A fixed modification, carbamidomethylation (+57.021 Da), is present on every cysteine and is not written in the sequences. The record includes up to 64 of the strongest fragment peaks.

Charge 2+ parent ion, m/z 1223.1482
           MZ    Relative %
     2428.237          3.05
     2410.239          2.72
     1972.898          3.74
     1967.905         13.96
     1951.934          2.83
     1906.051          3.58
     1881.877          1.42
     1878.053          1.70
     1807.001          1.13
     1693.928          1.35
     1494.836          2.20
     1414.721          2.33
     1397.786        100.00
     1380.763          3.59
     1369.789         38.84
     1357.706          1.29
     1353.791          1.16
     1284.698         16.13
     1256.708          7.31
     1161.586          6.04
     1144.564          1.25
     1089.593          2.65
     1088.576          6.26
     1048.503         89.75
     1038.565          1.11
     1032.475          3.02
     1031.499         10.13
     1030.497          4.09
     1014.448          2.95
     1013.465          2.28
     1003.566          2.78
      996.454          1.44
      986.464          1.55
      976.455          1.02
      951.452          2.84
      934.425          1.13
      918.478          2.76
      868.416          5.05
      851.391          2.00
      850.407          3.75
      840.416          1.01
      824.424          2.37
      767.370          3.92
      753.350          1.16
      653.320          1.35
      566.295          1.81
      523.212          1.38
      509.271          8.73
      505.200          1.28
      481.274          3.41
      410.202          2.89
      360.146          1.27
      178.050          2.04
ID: FLVRSSNNLGPVLPPTNVGSNTY-[Amidated], probability 90%
Mods: amidation on the C-terminus; Calculated mass: 2444.2812 Da; Precursor mass error: +0.3 ppm; Explained intensity: 78%; Backbone bonds with an ion: 8 of 22; Source protein: Islet amyloid polypeptide (Iapp, P12968); Organism: Mus musculus; Neutral mass: 2444.282 Da; Order taken from the database: F1-N8, P11-V12, P15-T16, N17-V18, G19-Y23
Explained peaks: 410.202 PPTN internal, 509.271 PPTNV internal, 523.212 y5-17, 566.295 PPTNVG internal, 753.350 y7, 918.478 b8, 934.425 y9-17, 951.452 y9, 1030.497 y10-18, 1048.503 y10, 1088.576 b10, 1144.564 y11-17, 1161.586 y11, 1256.708 a12, 1284.698 b12, 1357.706 y13, 1369.789 a13, 1380.763 b13-17, 1397.786 b13, 1414.721 y14, 1494.836 b14, 1878.053 a18, 1906.051 b18

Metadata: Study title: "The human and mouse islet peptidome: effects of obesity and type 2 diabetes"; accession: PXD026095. Organisms in this study: Homo sapiens and Mus musculus. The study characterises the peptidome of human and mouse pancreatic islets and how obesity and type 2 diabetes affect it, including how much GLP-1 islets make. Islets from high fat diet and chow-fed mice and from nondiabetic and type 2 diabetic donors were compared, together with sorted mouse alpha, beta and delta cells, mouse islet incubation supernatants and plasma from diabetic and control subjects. Proteolytic digestion was not part of the sample preparation. Instrument: Q Exactive.